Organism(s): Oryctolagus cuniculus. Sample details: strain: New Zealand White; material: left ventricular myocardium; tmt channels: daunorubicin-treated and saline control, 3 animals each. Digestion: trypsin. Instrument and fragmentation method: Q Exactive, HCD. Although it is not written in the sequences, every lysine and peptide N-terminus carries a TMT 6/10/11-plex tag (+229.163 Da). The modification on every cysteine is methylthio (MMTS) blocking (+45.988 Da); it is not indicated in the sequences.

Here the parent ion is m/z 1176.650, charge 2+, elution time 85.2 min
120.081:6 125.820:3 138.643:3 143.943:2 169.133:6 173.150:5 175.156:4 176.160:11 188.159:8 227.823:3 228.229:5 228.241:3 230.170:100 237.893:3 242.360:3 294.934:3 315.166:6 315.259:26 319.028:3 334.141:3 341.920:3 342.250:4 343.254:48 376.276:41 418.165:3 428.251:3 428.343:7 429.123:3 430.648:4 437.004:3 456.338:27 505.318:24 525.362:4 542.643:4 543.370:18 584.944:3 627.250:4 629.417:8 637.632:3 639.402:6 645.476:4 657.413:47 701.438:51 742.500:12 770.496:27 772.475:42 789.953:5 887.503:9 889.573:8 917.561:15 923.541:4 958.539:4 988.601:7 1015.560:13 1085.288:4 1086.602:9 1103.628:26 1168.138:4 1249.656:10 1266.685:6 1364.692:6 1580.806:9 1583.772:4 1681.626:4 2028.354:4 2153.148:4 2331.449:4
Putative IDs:
* LLSNLFAN(deam)YAGADAPVEK - almost certain
Modifications: deamidation on N8; Chemical formula: C102[13C]8H172N22[15N]2O32; Calculated monoisotopic mass: 2351.2779 Da; Cleavages seen: 16 of 17; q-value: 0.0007; Residues whose order the peaks leave open: P15-V16
Annotated peaks: 230.170: whole tag, 701.438: y4, 343.254: b1, 657.413: b4, 772.475: y5, 376.276: y1, 770.496: b5, 456.338: b2, 1103.628: b8, 315.259: a1, 505.318: y2, 543.370: b3, 917.561: b6, 1015.560: y8, 742.500: a5, 1249.656: y10, 1580.806: b13, 1086.602: y9, 887.503: y6, 629.417: a4, 889.573: a6, 988.601: b7, 428.343: a2, 315.166: int LSN, 120.081: immonium F, 1266.685: b9, 1364.692: y11, 639.402: b4-H2O, 958.539: y7, 1168.138: prec-NH3²⁺, 525.362: b3-H2O, 334.141: int FAN(deam), 428.251: int LSNL